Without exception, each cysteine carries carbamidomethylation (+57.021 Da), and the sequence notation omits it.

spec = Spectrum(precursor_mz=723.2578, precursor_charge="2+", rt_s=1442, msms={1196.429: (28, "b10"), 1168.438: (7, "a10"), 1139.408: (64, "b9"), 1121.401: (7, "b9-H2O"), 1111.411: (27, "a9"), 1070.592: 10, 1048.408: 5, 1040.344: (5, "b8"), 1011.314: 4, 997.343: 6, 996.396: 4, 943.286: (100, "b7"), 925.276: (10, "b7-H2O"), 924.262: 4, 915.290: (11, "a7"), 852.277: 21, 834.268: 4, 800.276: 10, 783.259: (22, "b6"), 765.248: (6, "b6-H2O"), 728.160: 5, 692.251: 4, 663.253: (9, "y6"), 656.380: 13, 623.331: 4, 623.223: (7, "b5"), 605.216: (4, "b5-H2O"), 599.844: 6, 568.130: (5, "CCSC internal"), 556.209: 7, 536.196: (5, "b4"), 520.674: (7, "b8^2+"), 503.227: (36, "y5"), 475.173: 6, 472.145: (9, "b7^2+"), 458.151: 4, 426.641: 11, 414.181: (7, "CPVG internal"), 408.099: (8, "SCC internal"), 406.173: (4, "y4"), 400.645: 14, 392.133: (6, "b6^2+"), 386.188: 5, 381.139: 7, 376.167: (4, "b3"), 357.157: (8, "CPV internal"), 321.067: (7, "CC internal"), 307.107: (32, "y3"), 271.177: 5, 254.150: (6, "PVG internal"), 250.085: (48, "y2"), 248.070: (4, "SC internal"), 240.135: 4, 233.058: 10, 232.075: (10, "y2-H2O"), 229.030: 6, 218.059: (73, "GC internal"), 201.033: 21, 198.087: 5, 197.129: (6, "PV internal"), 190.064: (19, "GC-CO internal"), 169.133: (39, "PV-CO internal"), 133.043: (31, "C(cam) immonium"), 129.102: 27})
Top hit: KSCCSCCPVGCA
Chance of being right: 99%
Alternative assignments: none close
PTMs: only the fixed ones
Molecular formula: C52H88N18O20S5
Calculated mass: 1444.5026 Da
Precursor error: -1.1 ppm
Matched intensity: 75%
Backbone bonds with an ion: 8 of 11
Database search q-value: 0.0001
Residues the ladder does not order: K1-C3, C11-A12

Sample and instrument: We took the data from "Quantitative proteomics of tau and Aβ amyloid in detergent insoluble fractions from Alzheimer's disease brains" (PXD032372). The sample comes from Homo sapiens. The sample: material: frontal cortex; clinical group: Alzheimer's disease. Peptides were produced with Lys-N as the protease. Note that the data were acquired on Orbitrap Eclipse with HCD fragmentation.